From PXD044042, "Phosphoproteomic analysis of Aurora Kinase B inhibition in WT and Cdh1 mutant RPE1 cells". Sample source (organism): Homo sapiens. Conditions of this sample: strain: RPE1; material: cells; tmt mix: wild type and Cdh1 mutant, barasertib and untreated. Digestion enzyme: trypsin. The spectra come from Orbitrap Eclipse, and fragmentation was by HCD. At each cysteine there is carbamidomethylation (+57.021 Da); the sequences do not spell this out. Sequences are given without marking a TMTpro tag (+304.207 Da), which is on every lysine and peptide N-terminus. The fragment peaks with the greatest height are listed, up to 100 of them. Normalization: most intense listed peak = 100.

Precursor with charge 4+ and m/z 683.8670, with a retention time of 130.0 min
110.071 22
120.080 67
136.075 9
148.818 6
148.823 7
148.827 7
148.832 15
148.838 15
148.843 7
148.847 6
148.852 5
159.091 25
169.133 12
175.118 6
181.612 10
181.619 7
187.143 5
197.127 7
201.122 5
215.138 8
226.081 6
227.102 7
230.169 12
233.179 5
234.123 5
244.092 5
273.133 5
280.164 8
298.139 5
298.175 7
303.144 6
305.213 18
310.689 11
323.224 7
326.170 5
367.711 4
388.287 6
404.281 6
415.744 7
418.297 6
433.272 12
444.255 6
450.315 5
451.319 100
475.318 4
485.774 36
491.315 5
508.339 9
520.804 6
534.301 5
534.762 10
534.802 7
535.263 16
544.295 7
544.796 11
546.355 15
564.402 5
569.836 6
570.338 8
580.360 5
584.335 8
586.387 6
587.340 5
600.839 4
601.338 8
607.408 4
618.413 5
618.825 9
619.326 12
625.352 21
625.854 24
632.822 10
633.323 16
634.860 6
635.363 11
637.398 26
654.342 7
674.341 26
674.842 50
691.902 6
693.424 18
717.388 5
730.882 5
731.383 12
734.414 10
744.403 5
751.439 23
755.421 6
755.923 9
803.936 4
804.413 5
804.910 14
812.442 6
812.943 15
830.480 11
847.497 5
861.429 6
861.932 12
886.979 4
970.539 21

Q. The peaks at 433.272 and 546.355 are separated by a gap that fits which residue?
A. gap=113.083; residue=leucine or isoleucine (L/I); residue mass=113.084

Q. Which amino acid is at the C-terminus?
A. Residue: lysine (K).

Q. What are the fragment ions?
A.
- 451.32: y1 +K
- 637.40: y2 +W
- 751.44: y3 +N
- 433.27: b1 +Q
- 546.36: b2 +L
- 693.42: b3 +F
- 830.48: b4 +H
- 415.74: b4++
- 444.26: b5++ +G
- 534.76: b6++ +T(ph)
- 632.82: b8++ +PV
- 804.41: b11++ +TIE
- 861.43: b12++ +N
- 310.69: y2-NH3++
- 734.41: y3-NH3
- 367.71: y3-NH3++
- 847.50: y4-NH3
- 619.33: y7-NH3++
- 970.54: b6-H3PO4
- 485.77: b6-H3PO4++
- 534.30: b7-H3PO4++
- 674.34: b9-H2O++
- 730.88: b10-H2O++
- 755.42: b11-H3PO4++
- 812.44: b12-H3PO4++
- 169.13: internal-PV-CO
- 187.14: internal-TI-CO
- 197.13: internal-PV
- 201.12: internal-VT
- 215.14: internal-TI
- 226.08: internal-EN-H2O
- 244.09: internal-EN
- 280.16: internal-PVT-H2O
- 298.18: internal-PVT
- 654.34: internal-PVTIEN
- 110.07: immonium H
- 120.08: immonium F
- 159.09: immonium W
- 305.21: whole tag
- 755.92: b11-H3PO4++ isotope
- 861.93: b12++ isotope

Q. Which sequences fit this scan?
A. QLFHGT(ph)PVTIENFLNWK
How sure: 99%
Other possibilities: n/a